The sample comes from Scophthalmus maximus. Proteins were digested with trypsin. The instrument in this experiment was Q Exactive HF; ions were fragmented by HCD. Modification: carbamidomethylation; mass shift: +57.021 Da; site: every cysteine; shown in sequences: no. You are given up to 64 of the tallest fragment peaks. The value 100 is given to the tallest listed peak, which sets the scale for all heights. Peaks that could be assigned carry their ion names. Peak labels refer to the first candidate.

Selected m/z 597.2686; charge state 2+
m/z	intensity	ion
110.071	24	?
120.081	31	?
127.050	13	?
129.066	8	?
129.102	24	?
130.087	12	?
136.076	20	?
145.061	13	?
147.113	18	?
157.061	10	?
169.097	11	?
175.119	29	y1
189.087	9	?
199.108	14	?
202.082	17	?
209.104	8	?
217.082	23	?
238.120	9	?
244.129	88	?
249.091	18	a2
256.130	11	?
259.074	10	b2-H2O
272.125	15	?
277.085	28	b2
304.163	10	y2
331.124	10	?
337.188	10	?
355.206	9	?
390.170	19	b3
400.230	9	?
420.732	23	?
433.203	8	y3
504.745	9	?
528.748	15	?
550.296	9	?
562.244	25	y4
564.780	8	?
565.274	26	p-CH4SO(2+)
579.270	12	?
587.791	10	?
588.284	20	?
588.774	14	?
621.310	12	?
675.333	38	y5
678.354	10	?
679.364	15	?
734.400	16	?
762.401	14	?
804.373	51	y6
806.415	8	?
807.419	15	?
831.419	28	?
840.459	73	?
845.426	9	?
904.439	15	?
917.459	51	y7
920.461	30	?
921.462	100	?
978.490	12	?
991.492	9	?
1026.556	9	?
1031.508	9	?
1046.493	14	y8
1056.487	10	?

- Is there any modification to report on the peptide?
  Affirmative: oxidation on M1.

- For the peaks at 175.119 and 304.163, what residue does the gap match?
  Delta = 129.044; match: glutamate (E) (residue mass 129.043).

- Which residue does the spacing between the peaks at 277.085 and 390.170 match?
  Difference 113.085, in line with leucine or isoleucine (L/I) (residue mass 113.084).

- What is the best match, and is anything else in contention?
  M[+15.9949]ELELEEER
Estimated probability: 99%
Next best: none in contention

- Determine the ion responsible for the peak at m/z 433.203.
  m/z: 433.203 | Ion: y3 | Description: the last 3 residues (EER), charge 1+

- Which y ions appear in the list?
  y1, y2, y3, y4, y5, y6, y7 and y8.

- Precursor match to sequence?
  theoretical_mz=597.2714; error=-4.6 ppm.

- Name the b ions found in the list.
  b2 and b3.